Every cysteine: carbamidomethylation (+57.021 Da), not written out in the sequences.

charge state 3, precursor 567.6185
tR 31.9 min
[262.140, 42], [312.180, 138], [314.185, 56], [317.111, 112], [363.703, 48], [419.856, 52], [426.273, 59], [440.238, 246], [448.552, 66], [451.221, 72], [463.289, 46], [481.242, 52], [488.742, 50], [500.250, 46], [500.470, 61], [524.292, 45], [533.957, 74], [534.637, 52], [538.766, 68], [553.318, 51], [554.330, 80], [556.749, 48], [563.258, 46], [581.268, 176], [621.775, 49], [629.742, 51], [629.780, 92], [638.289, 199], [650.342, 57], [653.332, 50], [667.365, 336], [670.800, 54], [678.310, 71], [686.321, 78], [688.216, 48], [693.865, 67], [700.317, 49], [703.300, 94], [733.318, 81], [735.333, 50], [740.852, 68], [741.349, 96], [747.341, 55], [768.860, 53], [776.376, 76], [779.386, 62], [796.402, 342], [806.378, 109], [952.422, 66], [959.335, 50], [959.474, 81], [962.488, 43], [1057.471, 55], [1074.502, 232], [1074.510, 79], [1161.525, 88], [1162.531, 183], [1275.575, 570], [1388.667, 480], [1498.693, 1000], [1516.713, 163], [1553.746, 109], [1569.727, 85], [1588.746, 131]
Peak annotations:
- y12-H2O, 1498.693
- y10, 1275.575
- y11, 1388.667
- y6, 796.402
- y5, 667.365
- y3, 440.238
- y8, 1074.502
- y10^2, 638.289
- y9^2, 581.268
- y12, 1516.713
- y2, 312.180
- internal NSD, 317.111
- y10-NH3^2, 629.780
- y9, 1161.525
- y13-H2O, 1569.727
- y7, 959.474
- y11-NH3^2, 686.321
- y6-NH3, 779.386
- b4, 426.273
- y5-NH3, 650.342
- y8-NH3, 1057.471
- y4, 553.318
Best hit: IAQINSDYENLQHR (almost certain, 99%)
Modifications: none
Molecular formula: C72H113N23O25
Theoretical neutral mass: 1699.8278 Da
Precursor mass error: +3.4 ppm
Share of listed intensity explained: 63%
Order not shown by the fragments: I1-A2, H13-R14

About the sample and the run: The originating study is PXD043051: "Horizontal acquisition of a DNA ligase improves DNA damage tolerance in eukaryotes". Sampled organism(s): Adineta vaga. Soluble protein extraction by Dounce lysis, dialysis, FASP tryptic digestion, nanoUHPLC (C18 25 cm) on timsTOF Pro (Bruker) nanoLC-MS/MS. Cleavage enzyme: trypsin. Mass spectrometer: timsTOF Pro.